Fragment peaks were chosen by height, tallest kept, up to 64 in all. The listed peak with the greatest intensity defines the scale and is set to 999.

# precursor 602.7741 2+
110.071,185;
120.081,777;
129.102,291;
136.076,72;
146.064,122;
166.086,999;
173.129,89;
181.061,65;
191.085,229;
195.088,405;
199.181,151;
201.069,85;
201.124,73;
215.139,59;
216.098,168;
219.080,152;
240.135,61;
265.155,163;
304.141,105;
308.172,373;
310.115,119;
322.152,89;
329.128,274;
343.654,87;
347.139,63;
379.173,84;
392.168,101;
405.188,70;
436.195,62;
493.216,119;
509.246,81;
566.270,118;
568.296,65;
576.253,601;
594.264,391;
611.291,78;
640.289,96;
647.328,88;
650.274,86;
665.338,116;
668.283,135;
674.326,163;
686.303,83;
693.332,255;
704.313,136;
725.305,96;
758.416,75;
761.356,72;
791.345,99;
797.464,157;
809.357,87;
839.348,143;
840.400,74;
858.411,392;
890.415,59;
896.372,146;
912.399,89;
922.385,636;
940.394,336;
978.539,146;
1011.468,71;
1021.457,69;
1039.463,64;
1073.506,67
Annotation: y1 = 166.086, y2 = 265.155, y7 = 674.326, y8 = 761.356, y9 = 858.411, y11 = 1073.506, b2 = 219.080, b3 = 347.139, b6 = 668.283, b7 = 725.305, b9 = 839.348, b10 = 940.394, b11 = 1039.463, y9-H2O = 840.400, b2-H2O = 201.069, b3-H2O = 329.128, b6-H2O = 650.274, b10-H2O = 922.385, b11-H2O = 1021.457, a2 = 191.085, a6 = 640.289, a10 = 912.399, a11 = 1011.468, prec-NH3^2 = 594.264, internal-TV-CO = 173.129, internal-HG = 195.088, internal-TV = 201.124, internal-SQ = 216.098, internal-PSH-H2O = 304.141, internal-PSH = 322.152, internal-PSHG = 379.173, internal-PSHGG = 436.195, internal-PSHGGG = 493.216, Imm-H = 110.071, Imm-F = 120.081
ID: MSQPSHGGGTVF
Conf.: near certain
Mods: none
Elemental formula: C51H77N15O17S
Explained intensity: 64%
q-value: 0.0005
Protein: Prolyl 4-hydroxylase subunit alpha-1 (dpy-18, Q10576)
Protein positions: 450-461
Species: Caenorhabditis elegans
Measured neutral mass: 1203.534 Da

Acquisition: The sample material stems from Caenorhabditis elegans. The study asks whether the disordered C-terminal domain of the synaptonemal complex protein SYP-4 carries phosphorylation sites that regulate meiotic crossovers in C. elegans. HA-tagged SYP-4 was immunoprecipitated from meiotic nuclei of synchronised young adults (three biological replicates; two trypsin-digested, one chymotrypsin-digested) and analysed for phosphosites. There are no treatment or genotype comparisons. Recorded for this sample: strain: syp-4::ha(ie29); gfp::cosa-1(meIs8); genotype: HA-tagged SYP-4, GFP-tagged COSA-1; material: meiotic nuclei from germline; time: young adult (48 hours after L1); medium: peptone-enriched nematode growth medium with E. coli OP50; treatment: bait: anti-HA antibody (SYP-4::HA); extract: anti-HA immunoprecipitation, in-gel digestion. Proteins were digested with chymotrypsin.